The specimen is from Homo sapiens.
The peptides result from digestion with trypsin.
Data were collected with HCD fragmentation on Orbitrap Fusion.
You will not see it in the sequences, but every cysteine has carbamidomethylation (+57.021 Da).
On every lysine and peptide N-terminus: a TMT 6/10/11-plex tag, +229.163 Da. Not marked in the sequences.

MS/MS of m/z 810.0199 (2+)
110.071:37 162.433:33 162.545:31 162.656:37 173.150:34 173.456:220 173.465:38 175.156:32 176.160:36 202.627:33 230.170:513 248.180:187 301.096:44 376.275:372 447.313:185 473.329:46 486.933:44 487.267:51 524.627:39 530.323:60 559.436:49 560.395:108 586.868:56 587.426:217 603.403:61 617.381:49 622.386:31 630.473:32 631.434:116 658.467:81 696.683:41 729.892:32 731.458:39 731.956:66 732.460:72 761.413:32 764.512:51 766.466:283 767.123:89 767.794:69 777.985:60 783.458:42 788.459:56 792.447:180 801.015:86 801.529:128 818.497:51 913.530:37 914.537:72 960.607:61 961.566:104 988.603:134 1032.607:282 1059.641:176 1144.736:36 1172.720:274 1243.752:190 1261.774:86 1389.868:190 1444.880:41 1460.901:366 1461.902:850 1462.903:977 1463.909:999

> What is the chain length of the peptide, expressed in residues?
Number of residues: 9.

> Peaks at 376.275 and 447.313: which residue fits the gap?
Taking the difference yields 71.038, in agreement with alanine (A), residue mass 71.037.

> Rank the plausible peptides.
KACGLALAK
Confidence: 0.99

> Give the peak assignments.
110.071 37 n/a
162.433 33 n/a
162.545 31 n/a
162.656 37 n/a
173.150 34 n/a
173.456 220 n/a
173.465 38 n/a
175.156 32 n/a
176.160 36 n/a
202.627 33 n/a
230.170 513 tag ion
248.180 187 n/a
301.096 44 n/a
376.275 372 y(1)+
447.313 185 y(2)+
473.329 46 n/a
486.933 44 n/a
487.267 51 n/a
524.627 39 n/a
530.323 60 b(6)++
559.436 49 a(1)+
560.395 108 y(3)+
586.868 56 b(7)++
587.426 217 b(1)+
603.403 61 n/a
617.381 49 n/a
622.386 31 b(8)++
630.473 32 a(2)+
631.434 116 y(4)+
658.467 81 b(2)+
696.683 41 n/a
729.892 32 n/a
731.458 39 n/a
731.956 66 n/a
732.460 72 n/a
761.413 32 n/a
764.512 51 n/a
766.466 283 n/a
767.123 89 n/a
767.794 69 n/a
777.985 60 n/a
783.458 42 n/a
788.459 56 n/a
792.447 180 n/a
801.015 86 parent-H2O++
801.529 128 y(6)+
818.497 51 b(3)+
913.530 37 n/a
914.537 72 n/a
960.607 61 a(5)+
961.566 104 y(7)+
988.603 134 b(5)+
1032.607 282 y(8)+
1059.641 176 b(6)+
1144.736 36 n/a
1172.720 274 b(7)+
1243.752 190 b(8)+
1261.774 86 n/a
1389.868 190 n/a
1444.880 41 n/a
1460.901 366 n/a
1461.902 850 n/a
1462.903 977 n/a
1463.909 999 n/a

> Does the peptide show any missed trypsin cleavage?
Yes, 1: after K1.

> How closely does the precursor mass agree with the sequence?
The calculated m/z is 810.0177, so the error is +2.7 ppm.

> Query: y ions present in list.
y1, y2, y3, y4, y6, y7 and y8.

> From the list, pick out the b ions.
b1, b2, b3, b5, b6, b7 and b8.